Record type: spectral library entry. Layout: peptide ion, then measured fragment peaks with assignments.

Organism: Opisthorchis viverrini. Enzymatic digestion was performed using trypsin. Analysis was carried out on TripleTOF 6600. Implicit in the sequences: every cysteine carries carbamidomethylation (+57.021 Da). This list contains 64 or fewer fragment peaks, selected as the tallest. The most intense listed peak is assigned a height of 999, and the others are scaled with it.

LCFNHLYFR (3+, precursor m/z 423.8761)
120.079 63 F immonium
131.119 95
133.054 32
175.128 42
177.096 95
235.103 34
246.133 93 a2
257.100 45
274.122 84 b2
280.107 45
368.194 42 y5²⁺
393.188 65 b6²⁺
404.251 42
418.196 42 parent-NH3³⁺
418.542 42
422.160 53
425.736 42
485.239 84 y3
485.272 53
497.287 227
498.793 42
535.233 53 b4
538.281 32
539.317 32
545.323 24
569.776 21
570.262 61 y8-NH3²⁺
578.798 158
598.334 252 y4
603.339 32
621.300 45
643.335 147
645.303 21
672.284 40 b5
672.309 63
715.344 21
734.403 21
735.371 42 y5
740.386 21
832.419 21 y6-NH3
843.454 96
847.579 41
849.417 42 y6
979.492 116 y7-NH3
996.502 534 y7
1140.485 33
1156.532 999 y8
Confidence: 99%

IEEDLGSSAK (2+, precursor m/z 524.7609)
215.145 330 a2
243.133 452 b2
243.141 178
249.107 61
259.108 62
305.185 61 y3
372.180 214 b3
449.236 122 y5
459.218 122 y9-H2O²⁺
468.230 130 y9²⁺
517.257 108
517.342 61
518.550 62
562.323 92 y6
788.380 153 y8-H2O
806.375 519 y8
806.406 999
879.444 61
900.426 51
917.391 61
935.398 92
935.419 183
935.440 305 y9
935.469 183
935.497 122
935.533 61
1048.498 468
1048.526 475 parent
Confidence: 99%

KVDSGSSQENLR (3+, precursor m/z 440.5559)
101.077 57
105.069 43
110.072 39
129.066 66
129.100 56
175.121 43 y1
198.096 43
210.171 43
216.101 73 internal SQ
288.201 66 y2
294.142 39
313.659 79
321.666 76 y5-NH3²⁺
322.157 105 b7-H2O²⁺
356.176 79
373.696 53 y6²⁺
386.816 184
399.216 70
402.237 53
402.252 276 y3
404.810 79
404.829 53
404.843 118
428.554 197
428.874 158
434.543 53 parent-H2O³⁺
434.880 105 parent-NH3³⁺
459.708 56 b9²⁺
487.247 192 b5
513.285 69 y4-H2O
531.284 999 y4
531.305 233
531.314 105
531.330 53
538.259 66
556.273 237 b6-H2O
569.245 53
569.255 62
574.271 92
574.281 66 b6
574.289 118
574.297 106
574.318 158
575.279 106
615.331 69
641.330 53 y5-H2O
642.304 92
642.335 79 y5-NH3
643.287 118
643.321 145 b7-H2O
659.337 342
659.348 105 y5
659.367 105
661.314 293 b7
678.344 118
729.343 135
729.351 83 y6-NH3
746.383 79 y6
771.360 73 b8-H2O
789.386 145 b8
790.347 69
797.381 36
816.417 50 y7-NH3
1266.613 536
Confidence: 99%

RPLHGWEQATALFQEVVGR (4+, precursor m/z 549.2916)
103.036 216
120.081 323 F immonium
121.082 323
130.090 245
133.086 323
145.100 216
191.094 216
201.111 216
232.149 354 y2
269.121 323
331.194 216
331.219 335 y3
375.181 216
410.541 216
430.268 539 y4
488.756 216
502.763 218 b8²⁺
521.323 381
538.293 323 b9²⁺
559.355 309
588.812 539 b10²⁺
624.306 323 b11²⁺
633.358 413
660.307 323
680.855 539 b12²⁺
687.369 415 y6
704.366 216
731.344 442
742.347 216
776.377 245
817.403 216 y14²⁺
819.405 676
828.491 180
834.458 574 y7
863.393 198
876.428 245 b7
883.454 216
891.474 216
907.457 216
1052.502 216
1097.499 951
1158.572 649 b10-H2O
1229.634 999 b11-H2O
1361.764 705
Confidence: 99%